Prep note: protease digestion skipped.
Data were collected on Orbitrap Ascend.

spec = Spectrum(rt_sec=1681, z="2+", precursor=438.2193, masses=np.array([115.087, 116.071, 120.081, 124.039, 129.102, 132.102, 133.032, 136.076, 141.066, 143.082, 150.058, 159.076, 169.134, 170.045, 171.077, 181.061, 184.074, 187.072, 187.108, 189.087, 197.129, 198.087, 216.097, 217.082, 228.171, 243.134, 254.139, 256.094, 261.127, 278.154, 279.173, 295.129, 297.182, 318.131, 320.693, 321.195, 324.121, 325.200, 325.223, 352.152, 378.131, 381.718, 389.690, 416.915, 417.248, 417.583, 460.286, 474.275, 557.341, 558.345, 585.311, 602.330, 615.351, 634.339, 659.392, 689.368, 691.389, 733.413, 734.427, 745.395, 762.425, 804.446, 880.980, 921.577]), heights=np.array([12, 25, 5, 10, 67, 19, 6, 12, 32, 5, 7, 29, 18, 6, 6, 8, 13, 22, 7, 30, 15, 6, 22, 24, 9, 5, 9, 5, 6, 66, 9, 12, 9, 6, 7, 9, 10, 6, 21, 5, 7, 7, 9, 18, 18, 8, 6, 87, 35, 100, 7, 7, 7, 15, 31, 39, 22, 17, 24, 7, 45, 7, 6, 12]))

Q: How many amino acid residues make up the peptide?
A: Residue count: 8.

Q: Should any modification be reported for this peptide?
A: None to report.

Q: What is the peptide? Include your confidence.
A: GESQPVKM - very high, 99%

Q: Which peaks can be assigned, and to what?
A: 474.275 is y4+ | 278.154 is y2+ | 689.368 is y6+ | 159.076 is a2+ | 187.072 is b2+ | 325.223 is int. PVK | 585.311 is y5-NH3+ | 602.330 is y5+ | 150.058 is y1+ | 261.127 is y2-NH3+ | 256.094 is b3-H2O+

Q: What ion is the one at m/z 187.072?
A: mz=187.072; ion=b2+; description=the first 2 residues (GE), charge 1+

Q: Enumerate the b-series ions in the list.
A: b2.

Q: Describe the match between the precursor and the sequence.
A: Theoretical m/z 438.2182; mass error +2.5 ppm.